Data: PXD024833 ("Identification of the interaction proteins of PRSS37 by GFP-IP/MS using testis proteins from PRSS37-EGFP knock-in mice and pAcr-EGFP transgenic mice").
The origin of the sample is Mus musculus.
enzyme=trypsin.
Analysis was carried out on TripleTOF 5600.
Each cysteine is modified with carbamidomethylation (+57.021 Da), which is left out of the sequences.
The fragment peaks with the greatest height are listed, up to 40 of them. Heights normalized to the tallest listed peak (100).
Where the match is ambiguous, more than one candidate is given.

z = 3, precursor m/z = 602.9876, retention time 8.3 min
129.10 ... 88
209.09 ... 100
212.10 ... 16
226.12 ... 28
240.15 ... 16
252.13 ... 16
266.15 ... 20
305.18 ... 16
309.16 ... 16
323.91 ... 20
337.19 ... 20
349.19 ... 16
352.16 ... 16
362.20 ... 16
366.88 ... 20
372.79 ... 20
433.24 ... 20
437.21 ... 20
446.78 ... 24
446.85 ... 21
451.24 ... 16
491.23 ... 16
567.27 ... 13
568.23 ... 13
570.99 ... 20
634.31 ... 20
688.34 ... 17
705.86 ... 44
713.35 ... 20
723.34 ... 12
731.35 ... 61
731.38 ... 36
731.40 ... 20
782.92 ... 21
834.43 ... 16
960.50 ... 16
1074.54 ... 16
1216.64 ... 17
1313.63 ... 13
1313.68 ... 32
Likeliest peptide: NKPGPPAANTKPNSAGSAK, confident
Formula: C76H127N25O26
Monoisotopic mass: 1805.9384 Da
Mass error: +1.4 ppm
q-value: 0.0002
Taxon: Mus musculus
Order not shown by the fragments: N1-K2, P3-G4, T10-K11, N13-S14, S17-K19
Identified fragments:
mz,ion
129.10,y1-H2O
705.86,y15++
731.38,y8
1313.68,y14
226.12,b2-NH3
782.92,y17++
337.19,int PPAA
713.35,y8-H2O
266.15,int PPA
433.24,y5
634.31,y7
1216.64,y13
305.18,y3
960.50,y10
252.13,int PGP
349.19,int PGPP
362.20,y4
1074.54,y11